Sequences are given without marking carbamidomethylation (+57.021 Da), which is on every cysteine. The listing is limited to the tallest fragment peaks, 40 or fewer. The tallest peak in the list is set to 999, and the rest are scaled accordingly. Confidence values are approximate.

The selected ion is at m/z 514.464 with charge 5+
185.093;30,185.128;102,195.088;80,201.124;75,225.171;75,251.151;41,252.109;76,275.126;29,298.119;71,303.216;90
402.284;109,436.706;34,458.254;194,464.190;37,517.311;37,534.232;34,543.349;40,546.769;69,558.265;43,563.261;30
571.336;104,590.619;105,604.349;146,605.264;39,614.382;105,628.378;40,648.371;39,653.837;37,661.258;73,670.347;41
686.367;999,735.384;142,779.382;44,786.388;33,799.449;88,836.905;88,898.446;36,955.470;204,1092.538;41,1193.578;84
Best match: RIMGLDLPDGGHLTHGYMSDVKR
Conf.: 99%
Mods: none | Formula: C110H178N34O33S2 | Backbone bonds with an ion: 17 of 22 | From protein: Serine hydroxymethyltransferase, mitochondrial (SHMT2, P34897) | Protein positions: 160-182 | Species: Homo sapiens
Labelled peaks:
- y2, 303.216
- y3, 402.284
- y4, 517.311
- y5, 604.349
- y6, 735.384
- y7, 898.446
- y8, 955.470
- y9, 1092.538
- y9(2+), 546.769
- y10, 1193.578
- y11(2+), 653.837
- y14(2+), 779.382
- y15(2+), 836.905
- y15(3+), 558.265
- y16(3+), 590.619
- b3(2+), 201.124
- b4, 458.254
- b5, 571.336
- b6, 686.367
- b7, 799.449
- a5, 543.349
- internal GH, 195.088
- internal HL, 251.151
- internal GGH, 252.109
- internal PDGGH, 464.190

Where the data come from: Organism(s): Homo sapiens. Experimental condition: material: cultured colon cancer cells; method: Q Exactive LC-MS/MS. Precursor fragmentation: HCD.